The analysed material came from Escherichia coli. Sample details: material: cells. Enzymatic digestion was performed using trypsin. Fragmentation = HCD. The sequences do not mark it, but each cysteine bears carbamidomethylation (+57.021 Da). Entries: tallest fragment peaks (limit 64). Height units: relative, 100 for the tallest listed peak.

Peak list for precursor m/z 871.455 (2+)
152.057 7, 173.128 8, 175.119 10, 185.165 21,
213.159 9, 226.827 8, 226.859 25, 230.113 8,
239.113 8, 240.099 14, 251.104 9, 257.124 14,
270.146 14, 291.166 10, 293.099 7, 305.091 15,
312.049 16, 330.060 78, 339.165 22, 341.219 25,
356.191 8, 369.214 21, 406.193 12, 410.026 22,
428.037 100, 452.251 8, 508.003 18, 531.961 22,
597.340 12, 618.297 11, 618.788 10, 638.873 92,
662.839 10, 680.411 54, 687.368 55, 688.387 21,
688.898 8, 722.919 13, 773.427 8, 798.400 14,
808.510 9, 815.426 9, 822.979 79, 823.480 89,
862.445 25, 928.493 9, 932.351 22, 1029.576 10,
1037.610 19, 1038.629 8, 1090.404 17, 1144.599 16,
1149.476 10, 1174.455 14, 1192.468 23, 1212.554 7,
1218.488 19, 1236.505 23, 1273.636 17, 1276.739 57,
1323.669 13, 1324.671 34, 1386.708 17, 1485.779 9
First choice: QQVLEDTIQPAIDSGK - high
Modified residues: none
Monoisotopic mass: 1740.8894 Da
Explained intensity: 17%
Cleavages seen: 7 of 15
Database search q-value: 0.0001
Residues whose order the peaks leave open: E5-I8, P10-I12, S14-K16
Fragment ions: b_2-H2O at 239.113, b_2-NH3 at 240.099, b_2 at 257.124, y_3 at 291.166, b_3-NH3 at 339.165, b_3 at 356.191, y_4 at 406.193, b_4-NH3 at 452.251, y_7 at 687.368, y_8-NH3 at 798.400, y_8 at 815.426, p-H2O++ at 862.445, y_12 at 1273.636, y_13 at 1386.708, y_14 at 1485.779